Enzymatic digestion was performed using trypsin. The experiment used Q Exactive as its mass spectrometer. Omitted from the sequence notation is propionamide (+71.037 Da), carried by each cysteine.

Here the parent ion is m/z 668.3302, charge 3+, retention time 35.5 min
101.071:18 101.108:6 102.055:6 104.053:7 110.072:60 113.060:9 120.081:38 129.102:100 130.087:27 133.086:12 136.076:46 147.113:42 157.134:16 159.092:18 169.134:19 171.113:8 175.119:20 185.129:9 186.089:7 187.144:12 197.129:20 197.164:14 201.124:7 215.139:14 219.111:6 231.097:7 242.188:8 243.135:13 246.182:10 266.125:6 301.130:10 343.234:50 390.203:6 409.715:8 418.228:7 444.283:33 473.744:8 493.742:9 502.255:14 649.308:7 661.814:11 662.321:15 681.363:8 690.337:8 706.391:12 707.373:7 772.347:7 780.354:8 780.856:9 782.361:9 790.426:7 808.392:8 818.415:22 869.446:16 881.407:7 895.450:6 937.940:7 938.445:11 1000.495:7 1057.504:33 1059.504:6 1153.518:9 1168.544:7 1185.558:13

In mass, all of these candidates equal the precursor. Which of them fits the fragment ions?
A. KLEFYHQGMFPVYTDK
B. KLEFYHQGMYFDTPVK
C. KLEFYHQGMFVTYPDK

B, namely KLEFYHQGMYFDTPVK. The b and y ions that match come to 14 for A, 18 for B and 14 for C.

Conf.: firm, 99%
Identified fragments: 101.071 = Imm-Q; 101.108 = a1; 102.055 = Imm-E; 104.053 = Imm-M; 110.072 = Imm-H; 120.081 = Imm-F; 129.102 = y1-H2O; 130.087 = y1-NH3; 136.076 = Imm-Y; 147.113 = y1; 169.134 = internal PV-CO; 186.089 = internal QG; 197.129 = internal PV; 215.139 = internal LE-CO; 242.188 = b2; 243.135 = internal LE; 246.182 = y2; 266.125 = internal HQ; 301.130 = internal YH; 343.234 = y3; 390.203 = internal LEF; 409.715 = b6++; 444.283 = y4; 473.744 = b7++; 493.742 = b8-NH3++; 502.255 = b8++; 649.308 = b10++; 661.814 = y11++; 662.321 = precursor-H2O+++; 681.363 = b5; 780.354 = b12++; 780.856 = b12++ isotope; 790.426 = a6; 818.415 = b6; 869.446 = y7; 881.407 = y14++; 937.940 = y15++; 938.445 = y15++ isotope; 1057.504 = y9; 1168.544 = y10-NH3; 1185.558 = y10